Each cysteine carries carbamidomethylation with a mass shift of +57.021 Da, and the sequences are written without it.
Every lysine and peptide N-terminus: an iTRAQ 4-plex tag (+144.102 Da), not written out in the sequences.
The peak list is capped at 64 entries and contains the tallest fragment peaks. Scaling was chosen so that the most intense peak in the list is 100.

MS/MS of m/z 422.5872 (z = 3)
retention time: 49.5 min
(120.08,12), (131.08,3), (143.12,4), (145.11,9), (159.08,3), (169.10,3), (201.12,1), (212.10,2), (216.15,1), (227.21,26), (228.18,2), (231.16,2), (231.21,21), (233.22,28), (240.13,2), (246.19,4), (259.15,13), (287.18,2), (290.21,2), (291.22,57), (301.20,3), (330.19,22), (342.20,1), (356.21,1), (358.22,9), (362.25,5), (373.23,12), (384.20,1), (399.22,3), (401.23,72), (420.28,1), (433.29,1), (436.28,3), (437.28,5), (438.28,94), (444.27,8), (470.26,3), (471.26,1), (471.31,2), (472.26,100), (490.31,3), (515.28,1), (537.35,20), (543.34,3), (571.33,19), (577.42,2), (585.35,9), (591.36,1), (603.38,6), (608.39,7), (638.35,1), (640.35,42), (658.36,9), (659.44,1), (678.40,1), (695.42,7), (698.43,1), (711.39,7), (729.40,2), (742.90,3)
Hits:
1. NAAAVSAVFK (99%)
Mods: only the fixed ones
Molecular formula: C52[13C]6H96N14[15N]2O15
Monoisotopic mass: 1264.7383 Da
Mass error: +1.2 ppm
Explained intensity: 76%
Bond coverage: 9 of 9
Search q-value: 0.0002
Measured neutral mass: 1264.740 Da
Residues the ladder does not order: none
Fragment annotation: 291.22 = y1 +K | 438.28 = y2 +F | 537.35 = y3 +V | 608.39 = y4 +A | 695.42 = y5 +S | 259.15 = b1 +N | 330.19 = b2 +A | 401.23 = b3 +A | 472.26 = b4 +A | 571.33 = b5 +V | 658.36 = b6 +S | 729.40 = b7 +A | 420.28 = y2-H2O | 591.36 = y4-NH3 | 678.40 = y5-NH3 | 384.20 = b3-NH3 | 640.35 = b6-H2O | 711.39 = b7-H2O | 231.16 = a1 | 373.23 = a3 | 444.27 = a4 | 543.34 = a5 | 131.08 = internal SA-CO | 159.08 = internal SA | 120.08 = imm(F) | 145.11 = cleaved tag

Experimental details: Source species: Neisseria gonorrhoeae. Sample conditions: material: cells; medium: GC agar; time: 20 h growth; extract: whole-cell lysate, tryptic peptides; itraq channels: reference strain ATCC 49226 (114) and three cephalosporin-resistant clinical isolates (115, 116, 117). Protein digestion was performed with trypsin. Spectra from Q Exactive.